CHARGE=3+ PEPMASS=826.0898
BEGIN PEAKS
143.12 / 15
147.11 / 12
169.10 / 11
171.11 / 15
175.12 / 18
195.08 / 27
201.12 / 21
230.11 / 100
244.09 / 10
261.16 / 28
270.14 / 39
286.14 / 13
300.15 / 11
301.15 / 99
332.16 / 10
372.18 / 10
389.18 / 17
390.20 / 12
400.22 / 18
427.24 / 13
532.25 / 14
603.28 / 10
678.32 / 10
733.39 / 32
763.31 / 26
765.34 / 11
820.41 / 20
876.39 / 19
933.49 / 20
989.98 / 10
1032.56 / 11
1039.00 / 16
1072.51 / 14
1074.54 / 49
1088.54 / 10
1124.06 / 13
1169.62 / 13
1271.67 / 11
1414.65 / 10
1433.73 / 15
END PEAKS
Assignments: 230.11 -> b(2), 301.15 -> b(3), 733.39 -> y(6), 261.16 -> y(2), 201.12 -> int(LS), 820.41 -> y(7), 933.49 -> y(8), 400.22 -> b(4), 1039.00 -> y(18)(2+), 171.11 -> int(AV), 143.12 -> int(AV-CO), 1433.73 -> y(12), 1124.06 -> y(20)(2+), 1169.62 -> y(10), 390.20 -> y(3), 147.11 -> y(1), 1032.56 -> y(9), 372.18 -> y(3)-H2O, 244.09 -> int(DQ), 1088.54 -> y(19)(2+)
Top candidate: TQAVVDQSDVYTHVLSPFVENK (probable, 90%)
PTMs: none
Chemical formula: C110H170N28O37
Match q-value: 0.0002
Protein's organism: Rattus norvegicus
Measured neutral mass: 2475.248 Da

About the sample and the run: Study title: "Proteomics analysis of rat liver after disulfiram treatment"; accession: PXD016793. Sample species: Rattus norvegicus. Sample conditions: strain: Sprague-Dawley; material: liver; treatment: none (standard diet alone); dose: 0 mg/kg body weight; medium: standard diet; time: 12 weeks. Digestion was done with trypsin. Tandem mass spectra were obtained on Q Exactive by means of HCD fragmentation.